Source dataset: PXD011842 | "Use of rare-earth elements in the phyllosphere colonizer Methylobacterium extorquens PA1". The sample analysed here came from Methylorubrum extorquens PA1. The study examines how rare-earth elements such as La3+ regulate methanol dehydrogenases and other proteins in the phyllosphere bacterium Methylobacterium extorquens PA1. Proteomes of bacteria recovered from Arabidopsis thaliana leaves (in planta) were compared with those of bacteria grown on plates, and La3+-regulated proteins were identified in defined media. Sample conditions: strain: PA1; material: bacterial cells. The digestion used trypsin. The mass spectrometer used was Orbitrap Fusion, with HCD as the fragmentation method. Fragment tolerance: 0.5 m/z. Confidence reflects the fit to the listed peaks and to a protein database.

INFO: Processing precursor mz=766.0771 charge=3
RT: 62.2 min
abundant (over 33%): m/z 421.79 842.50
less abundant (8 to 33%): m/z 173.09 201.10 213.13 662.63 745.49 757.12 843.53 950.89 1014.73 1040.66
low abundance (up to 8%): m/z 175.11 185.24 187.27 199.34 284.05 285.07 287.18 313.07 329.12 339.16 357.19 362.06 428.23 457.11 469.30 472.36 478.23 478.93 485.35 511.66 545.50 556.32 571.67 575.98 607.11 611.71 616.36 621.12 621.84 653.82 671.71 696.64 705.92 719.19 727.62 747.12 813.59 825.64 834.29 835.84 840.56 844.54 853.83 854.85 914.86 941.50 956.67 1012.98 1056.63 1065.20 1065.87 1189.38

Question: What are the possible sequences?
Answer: ADGLAAGKGVTVAETLPEAEAAVR, 0.99

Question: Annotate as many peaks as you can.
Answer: y3++ = 173.09 | y1 = 175.11 | b4 = 357.19 | y8++ = 421.79 | b5 = 428.23 | y6 = 616.36 | b15-H2O++ = 662.63 | y7 = 745.49 | b10 = 840.56 | y8 = 842.50 | y8 iso1 = 843.53 | b12 = 1040.66 | y10 = 1056.63

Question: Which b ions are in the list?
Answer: b4, b5, b10 and b12.